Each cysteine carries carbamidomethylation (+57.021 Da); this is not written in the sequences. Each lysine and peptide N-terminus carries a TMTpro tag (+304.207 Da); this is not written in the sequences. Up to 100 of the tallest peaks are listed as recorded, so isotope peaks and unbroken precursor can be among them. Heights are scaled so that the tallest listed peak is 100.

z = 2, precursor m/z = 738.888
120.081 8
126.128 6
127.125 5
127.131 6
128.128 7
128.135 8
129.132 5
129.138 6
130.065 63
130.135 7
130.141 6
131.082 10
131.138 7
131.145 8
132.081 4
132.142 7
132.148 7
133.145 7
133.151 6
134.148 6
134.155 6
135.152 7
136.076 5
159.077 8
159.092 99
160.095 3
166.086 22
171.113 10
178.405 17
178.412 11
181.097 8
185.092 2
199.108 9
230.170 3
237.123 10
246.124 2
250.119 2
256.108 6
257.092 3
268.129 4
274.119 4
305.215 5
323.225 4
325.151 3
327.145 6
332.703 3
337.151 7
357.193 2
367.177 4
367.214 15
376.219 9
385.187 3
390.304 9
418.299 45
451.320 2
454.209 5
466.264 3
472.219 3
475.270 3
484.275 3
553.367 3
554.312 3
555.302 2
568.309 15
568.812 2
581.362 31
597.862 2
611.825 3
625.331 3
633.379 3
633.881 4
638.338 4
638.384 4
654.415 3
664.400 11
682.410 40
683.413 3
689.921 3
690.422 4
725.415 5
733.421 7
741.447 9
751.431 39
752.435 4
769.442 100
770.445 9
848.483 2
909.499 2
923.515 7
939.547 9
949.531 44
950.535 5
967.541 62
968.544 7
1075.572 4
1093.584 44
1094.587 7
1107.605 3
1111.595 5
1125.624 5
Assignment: IYTSPTWSAF
Certainty: 0.99
Modifications: only the fixed ones | Molecular formula: C65[13C]7H102N12[15N]2O19 | Bonds covered: 7 of 9 | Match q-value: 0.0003 | Protein's organism: Homo sapiens | Measured neutral mass: 1475.761 Da | Termini: one end was not made by the enzyme | Order not fixed by the main ion series: P5-T6, W7-S8
Ions assigned:
166.09  y1
237.12  y2
418.30  b1
581.36  b2
682.41  b3
769.44  b4
967.54  b6
664.40  b3-18
751.43  b4-18
848.48  b5-18
949.53  b6-18
390.30  a1
553.37  a2
654.42  a3
741.45  a4
939.55  a6
131.08  int(SA-28)
159.08  int(SA)
171.11  int(PT-28)
181.10  int(PT-18)
185.09  int(SP)
199.11  int(PT)
246.12  int(WS-28)
256.11  int(WS-18)
274.12  int(WS)
367.18  int(PTW-18)
385.19  int(PTW)
472.22  int(SPTW)
120.08  Imm-F
136.08  Imm-Y
159.09  Imm-W
305.22  intact tag
126.13  reporter
127.13  reporter
127.13  reporter
128.13  reporter
128.14  reporter
129.13  reporter
129.14  reporter
130.14  reporter
130.14  reporter
131.14  reporter
131.15  reporter
132.14  reporter
132.15  reporter
133.15  reporter
133.15  reporter
134.15  reporter
134.16  reporter
135.15  reporter
160.10  Imm-W M+1
683.41  b3 M+1
752.44  b4-18 M+1
770.45  b4 M+1
950.54  b6-18 M+1
968.54  b6 M+1

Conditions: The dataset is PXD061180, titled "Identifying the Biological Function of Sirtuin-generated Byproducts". The sample derives from Homo sapiens. The sample: strain: HCT116; material: cell lysate; extract: soluble fraction after 48-58 °C heat gradient; multiplexed treatments: water control, O-acetyl-ADP-ribose, ADP-ribose, nicotinamide, NAD, AMP (1 mM each). Proteolysis was carried out with trypsin. Run on Orbitrap Fusion Lumos, fragmented with HCD.